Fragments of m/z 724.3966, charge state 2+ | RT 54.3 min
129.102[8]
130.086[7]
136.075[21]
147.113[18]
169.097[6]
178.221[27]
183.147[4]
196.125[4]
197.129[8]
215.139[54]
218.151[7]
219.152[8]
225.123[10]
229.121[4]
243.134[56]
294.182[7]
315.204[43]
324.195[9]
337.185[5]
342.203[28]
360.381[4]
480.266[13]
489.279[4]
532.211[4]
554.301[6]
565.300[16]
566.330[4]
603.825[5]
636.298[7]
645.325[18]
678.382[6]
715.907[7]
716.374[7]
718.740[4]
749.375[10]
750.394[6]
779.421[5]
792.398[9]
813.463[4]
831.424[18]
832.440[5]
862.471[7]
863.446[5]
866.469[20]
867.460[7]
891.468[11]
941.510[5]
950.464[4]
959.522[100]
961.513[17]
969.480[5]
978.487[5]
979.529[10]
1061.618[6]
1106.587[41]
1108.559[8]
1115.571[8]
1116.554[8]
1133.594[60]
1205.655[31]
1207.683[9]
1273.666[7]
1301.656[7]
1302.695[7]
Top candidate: EIVFPILSPDPAK with a sodium ion in place of a proton (+21.982 Da); the site is not settled, probable
Measured neutral mass: 1446.779 Da
Peak annotations: {"y(1)": 147.113, "y(2)": 218.151, "y(3)": 315.204, "y(6)": 636.298, "y(7)": 749.375, "y(8)": 862.471, "y(9)": 959.522, "y(9)²⁺": 480.266, "y(10)": 1106.587, "y(11)": 1205.655, "b(2)": 243.134, "b(3)": 342.203, "b(4)": 489.279, "b(10)": 1133.594, "b(12)": 1301.656, "y(1)-H2O": 129.102, "y(1)-NH3": 130.086, "y(9)-H2O": 941.510, "b(2)-H2O": 225.123, "b(3)-H2O": 324.195, "b(10)-H2O": 1115.571, "a(2)": 215.139, "internal PA": 169.097, "internal PILSPD[Cation:Na]": 645.325}

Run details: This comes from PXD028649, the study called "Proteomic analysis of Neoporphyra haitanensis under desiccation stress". The biological material was derived from Pyropia haitanensis. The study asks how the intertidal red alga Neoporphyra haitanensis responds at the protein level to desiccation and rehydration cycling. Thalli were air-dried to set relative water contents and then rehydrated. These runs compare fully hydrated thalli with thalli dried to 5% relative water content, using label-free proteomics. Conditions of this sample: material: thalli; treatment: hydrated (control). Protein digestion was performed with trypsin. Mass spectrometer Orbitrap Fusion Lumos, fragmentation HCD.